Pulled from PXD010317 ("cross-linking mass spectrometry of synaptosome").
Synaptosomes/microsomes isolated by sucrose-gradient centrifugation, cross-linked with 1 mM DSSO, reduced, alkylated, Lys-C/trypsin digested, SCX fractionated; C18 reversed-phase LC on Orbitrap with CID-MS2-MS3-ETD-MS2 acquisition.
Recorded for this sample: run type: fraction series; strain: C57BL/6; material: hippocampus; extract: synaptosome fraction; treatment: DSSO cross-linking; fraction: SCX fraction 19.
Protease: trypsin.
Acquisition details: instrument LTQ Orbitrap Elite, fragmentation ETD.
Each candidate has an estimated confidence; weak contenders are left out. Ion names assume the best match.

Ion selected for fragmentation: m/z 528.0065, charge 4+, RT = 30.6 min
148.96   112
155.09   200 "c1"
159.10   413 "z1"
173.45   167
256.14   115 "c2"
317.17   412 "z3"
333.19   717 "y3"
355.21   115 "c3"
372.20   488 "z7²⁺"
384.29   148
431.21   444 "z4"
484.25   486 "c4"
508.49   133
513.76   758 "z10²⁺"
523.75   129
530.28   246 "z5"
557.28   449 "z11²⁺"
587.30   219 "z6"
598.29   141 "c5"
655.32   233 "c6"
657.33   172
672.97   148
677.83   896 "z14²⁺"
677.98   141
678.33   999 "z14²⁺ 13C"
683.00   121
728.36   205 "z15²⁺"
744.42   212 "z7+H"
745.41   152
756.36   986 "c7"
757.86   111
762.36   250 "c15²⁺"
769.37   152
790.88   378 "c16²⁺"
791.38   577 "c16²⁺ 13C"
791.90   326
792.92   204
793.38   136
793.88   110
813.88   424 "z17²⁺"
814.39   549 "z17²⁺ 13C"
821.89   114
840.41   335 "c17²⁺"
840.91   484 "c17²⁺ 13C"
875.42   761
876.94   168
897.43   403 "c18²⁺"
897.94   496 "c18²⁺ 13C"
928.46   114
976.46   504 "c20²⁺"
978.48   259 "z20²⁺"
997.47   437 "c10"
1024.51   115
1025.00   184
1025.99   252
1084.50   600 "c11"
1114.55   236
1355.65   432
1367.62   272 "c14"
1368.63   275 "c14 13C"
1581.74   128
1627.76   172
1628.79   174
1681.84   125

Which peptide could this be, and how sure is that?
  HTVENGTGPSSAPDRGVNGTR (99%)